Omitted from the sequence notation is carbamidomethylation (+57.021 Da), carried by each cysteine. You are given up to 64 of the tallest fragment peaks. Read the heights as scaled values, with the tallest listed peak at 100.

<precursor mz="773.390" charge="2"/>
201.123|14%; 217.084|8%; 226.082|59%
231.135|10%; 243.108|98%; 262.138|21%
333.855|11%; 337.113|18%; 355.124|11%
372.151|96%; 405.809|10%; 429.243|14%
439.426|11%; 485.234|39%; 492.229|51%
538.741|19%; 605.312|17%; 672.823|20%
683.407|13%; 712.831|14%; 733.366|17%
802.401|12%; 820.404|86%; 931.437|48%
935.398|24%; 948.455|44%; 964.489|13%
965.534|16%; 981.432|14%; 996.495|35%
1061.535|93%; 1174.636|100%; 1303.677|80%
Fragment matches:
- y(2), 262.14
- y(4), 492.23
- y(5), 605.31
- y(6), 733.37
- y(7), 820.40
- y(8), 948.46
- y(9), 1061.54
- y(10), 1174.64
- y(11), 1303.68
- b(2), 243.11
- b(3), 372.15
- b(4), 485.23
- y(7)-18, 802.40
- y(8)-17, 931.44
- b(2)-17, 226.08
- b(3)-17, 355.12
Match: NQELLQSQLTEKD - 0.99
Molecular formula: C64H108N18O26
Cleavages seen: 9 of 12
Species: Homo sapiens
Observed mass: 1544.765 Da
Residues whose order the peaks leave open: N1-Q2, T10-E11, K12-D13

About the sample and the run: Sample source (organism): Homo sapiens. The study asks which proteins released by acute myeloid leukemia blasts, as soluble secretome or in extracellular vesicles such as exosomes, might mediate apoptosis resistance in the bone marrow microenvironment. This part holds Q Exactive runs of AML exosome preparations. Experimental condition: material: exosomes (extracellular vesicles) from AML blasts; clinical group: acute myeloid leukemia; method: LC-MS/MS, Q Exactive. Fragmentation was done with HCD.